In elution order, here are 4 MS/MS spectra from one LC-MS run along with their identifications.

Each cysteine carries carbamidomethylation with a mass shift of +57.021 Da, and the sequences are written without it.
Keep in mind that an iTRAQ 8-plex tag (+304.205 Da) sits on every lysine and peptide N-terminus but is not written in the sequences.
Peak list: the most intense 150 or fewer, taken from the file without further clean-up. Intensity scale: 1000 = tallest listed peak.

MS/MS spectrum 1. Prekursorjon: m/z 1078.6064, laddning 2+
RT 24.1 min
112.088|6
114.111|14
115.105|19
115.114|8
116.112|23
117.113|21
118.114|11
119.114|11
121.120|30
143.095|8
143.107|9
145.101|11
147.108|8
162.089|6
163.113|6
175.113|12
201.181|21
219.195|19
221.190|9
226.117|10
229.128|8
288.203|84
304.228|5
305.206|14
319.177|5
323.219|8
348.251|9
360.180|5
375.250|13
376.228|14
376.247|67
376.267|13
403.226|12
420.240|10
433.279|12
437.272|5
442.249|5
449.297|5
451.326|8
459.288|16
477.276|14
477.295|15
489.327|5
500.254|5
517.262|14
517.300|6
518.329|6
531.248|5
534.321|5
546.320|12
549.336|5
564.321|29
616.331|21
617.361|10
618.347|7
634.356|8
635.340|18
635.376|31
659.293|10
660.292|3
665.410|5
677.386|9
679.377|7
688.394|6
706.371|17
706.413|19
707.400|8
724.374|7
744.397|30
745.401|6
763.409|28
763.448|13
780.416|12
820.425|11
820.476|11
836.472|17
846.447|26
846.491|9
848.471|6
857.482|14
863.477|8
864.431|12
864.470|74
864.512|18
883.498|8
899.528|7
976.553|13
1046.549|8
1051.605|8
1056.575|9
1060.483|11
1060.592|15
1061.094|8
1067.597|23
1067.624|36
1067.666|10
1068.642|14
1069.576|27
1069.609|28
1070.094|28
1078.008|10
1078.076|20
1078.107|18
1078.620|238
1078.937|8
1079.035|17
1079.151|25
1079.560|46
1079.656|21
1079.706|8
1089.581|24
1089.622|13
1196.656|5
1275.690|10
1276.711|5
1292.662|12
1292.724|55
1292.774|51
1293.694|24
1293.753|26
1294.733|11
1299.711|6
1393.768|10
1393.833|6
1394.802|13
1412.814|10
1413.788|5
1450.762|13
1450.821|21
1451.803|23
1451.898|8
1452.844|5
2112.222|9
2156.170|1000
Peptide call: ATSAAGTPQPLLQVNDLR, confident, 99%
Peak assignments: Imm-R-NH3 = 112.088; tag reporter = 114.111; tag reporter = 115.105; tag reporter = 115.114; tag reporter = 116.112; tag reporter = 117.113; tag reporter = 118.114; tag reporter = 119.114; tag reporter = 121.120; y2 = 288.203; a1 = 348.251; b1 = 376.247; y3 = 403.226; a2 = 449.297; b2-H2O = 459.288; b2 = 477.295; y4-NH3 = 500.254; y4 = 517.262; y9 2+ = 534.321; b3-H2O = 546.320; int PQPLL = 549.336; b3 = 564.321; y5 = 616.331; b4-H2O = 617.361; b4 = 635.376; b5-H2O = 688.394; b5 = 706.413; y6 = 744.397; y6 isotope = 745.401; b6 = 763.409; a7 = 836.472; b7-H2O = 846.447; y7 = 857.482; b7 = 864.470; y9 = 1067.624; precursor-H2O 2+ = 1069.609; precursor-NH3 2+ = 1070.094; b9 = 1089.581; y11-NH3 = 1275.690; y11 = 1292.724; b11 = 1299.711; y12 = 1393.768; b12-H2O = 1394.802; b12 = 1412.814; y13 = 1450.821

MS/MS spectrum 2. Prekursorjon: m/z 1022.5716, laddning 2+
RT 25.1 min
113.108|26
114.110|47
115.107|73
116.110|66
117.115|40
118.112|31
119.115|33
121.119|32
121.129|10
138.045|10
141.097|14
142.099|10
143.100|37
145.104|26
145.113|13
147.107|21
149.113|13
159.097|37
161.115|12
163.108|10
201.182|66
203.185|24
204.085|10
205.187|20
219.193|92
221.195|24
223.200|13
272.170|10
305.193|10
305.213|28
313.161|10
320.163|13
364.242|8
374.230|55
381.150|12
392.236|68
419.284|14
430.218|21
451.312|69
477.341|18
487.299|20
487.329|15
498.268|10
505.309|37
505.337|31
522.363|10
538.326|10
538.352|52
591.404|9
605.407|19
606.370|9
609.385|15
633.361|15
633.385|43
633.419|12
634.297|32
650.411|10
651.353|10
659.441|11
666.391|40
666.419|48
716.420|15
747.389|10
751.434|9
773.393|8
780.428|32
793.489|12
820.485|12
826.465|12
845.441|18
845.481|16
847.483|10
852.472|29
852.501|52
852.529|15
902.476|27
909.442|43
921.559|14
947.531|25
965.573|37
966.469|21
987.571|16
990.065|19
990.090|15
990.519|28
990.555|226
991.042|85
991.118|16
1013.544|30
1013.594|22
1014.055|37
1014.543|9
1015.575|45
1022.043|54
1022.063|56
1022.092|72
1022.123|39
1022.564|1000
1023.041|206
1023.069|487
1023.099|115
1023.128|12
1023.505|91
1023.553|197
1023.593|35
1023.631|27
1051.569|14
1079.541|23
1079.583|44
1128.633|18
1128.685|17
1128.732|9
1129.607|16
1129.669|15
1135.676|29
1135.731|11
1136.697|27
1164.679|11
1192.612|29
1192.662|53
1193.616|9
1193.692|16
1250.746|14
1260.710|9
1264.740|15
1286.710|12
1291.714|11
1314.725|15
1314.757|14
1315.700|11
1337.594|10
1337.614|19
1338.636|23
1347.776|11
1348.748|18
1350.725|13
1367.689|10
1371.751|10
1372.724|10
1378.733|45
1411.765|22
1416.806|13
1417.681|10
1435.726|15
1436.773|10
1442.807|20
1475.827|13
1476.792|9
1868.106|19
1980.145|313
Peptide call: SIQM[+15.9949]EGLLWGASK, confident, 99%
Peak assignments: tag reporter = 113.108; tag reporter = 114.110; tag reporter = 115.107; tag reporter = 116.110; tag reporter = 117.115; tag reporter = 118.112; tag reporter = 119.115; tag reporter = 121.119; intact tag = 305.213; y1 = 451.312; a2 = 477.341; b2-H2O = 487.329; b2 = 505.337; y2 = 538.352; y3 = 609.385; b3 = 633.385; y4 = 666.419; b4 = 780.428; y5 = 852.501; y6 = 965.573; b6 = 966.469; b7-CH4SO = 1015.575; b7 = 1079.583; y8 = 1135.676; b8 = 1192.662; y9 = 1264.740; b9 = 1378.733; y10 = 1411.765; b11-CH4SO = 1442.807; y11-CH4SO = 1475.827

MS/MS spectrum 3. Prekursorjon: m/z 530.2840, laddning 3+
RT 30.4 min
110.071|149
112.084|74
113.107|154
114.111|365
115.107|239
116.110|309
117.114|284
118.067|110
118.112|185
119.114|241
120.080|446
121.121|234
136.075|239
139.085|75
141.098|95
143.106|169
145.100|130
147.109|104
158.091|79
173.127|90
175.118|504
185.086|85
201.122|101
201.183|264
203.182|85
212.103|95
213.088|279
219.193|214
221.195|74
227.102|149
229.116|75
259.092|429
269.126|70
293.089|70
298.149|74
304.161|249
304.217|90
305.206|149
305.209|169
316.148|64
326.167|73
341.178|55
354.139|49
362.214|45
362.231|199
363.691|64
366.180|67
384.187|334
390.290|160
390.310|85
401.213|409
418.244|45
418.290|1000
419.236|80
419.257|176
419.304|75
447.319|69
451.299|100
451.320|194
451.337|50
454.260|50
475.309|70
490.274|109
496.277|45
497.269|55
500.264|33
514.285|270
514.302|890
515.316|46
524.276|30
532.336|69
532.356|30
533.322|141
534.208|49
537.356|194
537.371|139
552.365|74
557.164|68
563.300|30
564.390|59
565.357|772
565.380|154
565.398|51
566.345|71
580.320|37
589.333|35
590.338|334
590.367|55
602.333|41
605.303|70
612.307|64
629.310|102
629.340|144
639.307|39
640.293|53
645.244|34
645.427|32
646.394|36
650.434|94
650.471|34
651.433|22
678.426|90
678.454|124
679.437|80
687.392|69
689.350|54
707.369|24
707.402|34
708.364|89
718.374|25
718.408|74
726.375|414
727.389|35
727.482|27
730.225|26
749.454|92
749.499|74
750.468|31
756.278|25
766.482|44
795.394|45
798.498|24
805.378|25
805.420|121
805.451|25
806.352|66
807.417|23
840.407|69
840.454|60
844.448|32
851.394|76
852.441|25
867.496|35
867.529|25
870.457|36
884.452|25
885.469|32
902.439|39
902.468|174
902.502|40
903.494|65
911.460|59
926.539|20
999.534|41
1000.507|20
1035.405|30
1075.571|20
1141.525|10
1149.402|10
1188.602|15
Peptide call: GIDPPSLDMLAR, probable, 90%
Peak assignments: tag reporter = 113.107; tag reporter = 114.111; tag reporter = 115.107; tag reporter = 116.110; tag reporter = 117.114; tag reporter = 118.112; tag reporter = 119.114; tag reporter = 121.121; y1-NH3 = 158.091; y1 = 175.118; intact tag = 305.209; b1 = 362.231; a2 = 447.319; b2 = 475.309; y4 = 490.274; y9 2+ = 500.264; precursor-H2O 3+ = 524.276; b3 = 590.338; y5 = 605.303; b4 = 687.392; y6 = 718.374; y7 = 805.420; y8-H2O = 884.452; y8 = 902.468; y9 = 999.534

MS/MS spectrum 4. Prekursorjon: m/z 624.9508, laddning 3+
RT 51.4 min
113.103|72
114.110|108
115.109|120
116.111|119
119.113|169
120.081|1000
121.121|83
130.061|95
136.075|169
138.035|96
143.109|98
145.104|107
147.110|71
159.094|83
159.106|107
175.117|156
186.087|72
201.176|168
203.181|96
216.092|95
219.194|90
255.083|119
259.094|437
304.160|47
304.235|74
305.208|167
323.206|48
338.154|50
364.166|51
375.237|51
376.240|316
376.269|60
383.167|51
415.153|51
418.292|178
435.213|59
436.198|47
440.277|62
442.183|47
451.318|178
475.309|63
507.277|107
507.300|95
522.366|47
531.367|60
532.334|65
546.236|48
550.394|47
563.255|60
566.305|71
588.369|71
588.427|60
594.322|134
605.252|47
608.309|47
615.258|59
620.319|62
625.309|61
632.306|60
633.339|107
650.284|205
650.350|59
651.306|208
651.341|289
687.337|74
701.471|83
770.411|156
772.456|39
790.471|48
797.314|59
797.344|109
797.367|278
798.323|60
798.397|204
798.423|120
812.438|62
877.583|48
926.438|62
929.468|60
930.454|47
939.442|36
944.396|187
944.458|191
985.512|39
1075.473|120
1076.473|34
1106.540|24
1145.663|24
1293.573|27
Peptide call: AMSGFMFFSQMER, confident, 99%
Peak assignments: tag reporter = 113.103; tag reporter = 114.110; tag reporter = 115.109; tag reporter = 116.111; tag reporter = 119.113; tag reporter = 121.121; y1 = 175.117; y2 = 304.160; b2 = 507.300; y4-NH3 = 546.236; y4 = 563.255; b3 = 594.322; b4-H2O = 633.339; y5 = 650.284; b4 = 651.341; a5 = 770.411; y6 = 797.367; b5 = 798.423; b6 = 929.468; y8 = 1075.473; y8 isotope = 1076.473

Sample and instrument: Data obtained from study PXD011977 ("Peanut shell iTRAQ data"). Sampled organism(s): Arachis hypogaea. Recorded for this sample: run type: fraction series; material: shell; extract: high-pH reversed-phase peptide fraction; itraq channels: mixed treatment conditions. Proteolytic enzyme: trypsin. Recorded on TripleTOF 5600.